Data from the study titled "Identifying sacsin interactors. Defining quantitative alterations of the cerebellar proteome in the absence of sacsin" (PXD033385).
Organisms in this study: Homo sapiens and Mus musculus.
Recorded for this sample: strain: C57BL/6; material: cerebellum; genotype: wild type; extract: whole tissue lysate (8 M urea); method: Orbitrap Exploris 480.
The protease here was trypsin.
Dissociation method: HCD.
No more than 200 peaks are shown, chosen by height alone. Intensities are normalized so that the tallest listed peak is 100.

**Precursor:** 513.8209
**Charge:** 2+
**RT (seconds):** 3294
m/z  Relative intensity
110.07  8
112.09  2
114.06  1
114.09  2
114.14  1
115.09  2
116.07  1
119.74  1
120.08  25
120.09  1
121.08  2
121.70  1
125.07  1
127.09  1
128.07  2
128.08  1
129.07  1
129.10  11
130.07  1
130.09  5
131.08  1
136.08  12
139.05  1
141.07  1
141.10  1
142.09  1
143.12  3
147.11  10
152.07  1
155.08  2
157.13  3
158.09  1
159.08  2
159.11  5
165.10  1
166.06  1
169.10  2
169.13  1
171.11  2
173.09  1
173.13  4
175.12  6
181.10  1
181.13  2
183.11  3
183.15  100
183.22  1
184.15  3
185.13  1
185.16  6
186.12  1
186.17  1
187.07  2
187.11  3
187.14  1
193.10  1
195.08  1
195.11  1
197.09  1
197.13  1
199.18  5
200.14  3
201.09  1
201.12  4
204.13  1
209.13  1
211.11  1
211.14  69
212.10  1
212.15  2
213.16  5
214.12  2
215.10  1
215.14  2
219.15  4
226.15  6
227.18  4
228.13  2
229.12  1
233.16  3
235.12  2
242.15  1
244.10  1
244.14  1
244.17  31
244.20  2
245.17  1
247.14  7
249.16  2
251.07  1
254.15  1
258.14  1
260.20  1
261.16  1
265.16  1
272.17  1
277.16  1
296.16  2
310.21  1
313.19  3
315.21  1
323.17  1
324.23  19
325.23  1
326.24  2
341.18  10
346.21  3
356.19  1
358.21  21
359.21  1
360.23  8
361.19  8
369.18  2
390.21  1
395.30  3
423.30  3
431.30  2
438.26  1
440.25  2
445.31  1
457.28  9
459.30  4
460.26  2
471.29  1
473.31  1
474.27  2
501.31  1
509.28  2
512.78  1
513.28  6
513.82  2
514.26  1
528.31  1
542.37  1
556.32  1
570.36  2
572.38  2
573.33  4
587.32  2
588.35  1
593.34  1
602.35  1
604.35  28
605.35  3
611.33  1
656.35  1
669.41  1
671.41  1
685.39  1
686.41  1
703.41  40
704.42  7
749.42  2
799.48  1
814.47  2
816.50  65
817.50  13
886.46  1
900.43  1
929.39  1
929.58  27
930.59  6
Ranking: {"PLLVFVNPK": "99%"}
Chemical formula: C51H83N11O11
Theoretical neutral mass: 1025.6274 Da
Precursor mass error: -0.1 ppm
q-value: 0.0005
Neutral mass: 1025.627 Da
Interpreted peaks: 120.08 [imm(F)]; 121.08 [imm(F) isotope]; 129.10 [y1-H2O]; 130.09 [y1-NH3]; 147.11 [y1]; 183.15 [a2]; 184.15 [a2 isotope]; 185.16 [int LV-CO]; 186.12 [int VN-CO]; 186.17 [int LV-CO isotope]; 199.18 [int LL-CO]; 211.14 [b2]; 212.10 [int NP]; 212.15 [b2 isotope]; 213.16 [int LV]; 214.12 [int VN]; 219.15 [int VF-CO]; 226.15 [y2-H2O]; 227.18 [int LL]; 244.17 [y2]; 245.17 [y2 isotope]; 247.14 [int VF]; 324.23 [b3]; 325.23 [b3 isotope]; 326.24 [int LLV]; 341.18 [y3-NH3]; 346.21 [int VFV]; 358.21 [y3]; 359.21 [y3 isotope]; 360.23 [int LVF]; 361.19 [int FVN]; 395.30 [a4]; 423.30 [b4]; 440.25 [y4-NH3]; 457.28 [y4]; 459.30 [int LVFV]; 460.26 [int VFVN]; 473.31 [int LLVF]; 513.82 [precursor++]; 542.37 [a5]; 570.36 [b5]; 587.32 [y5-NH3]; 604.35 [y5]; 605.35 [y5 isotope]; 703.41 [y6]; 704.42 [y6 isotope]; 816.50 [y7]; 817.50 [y7 isotope]; 929.58 [y8]; 930.59 [y8 isotope]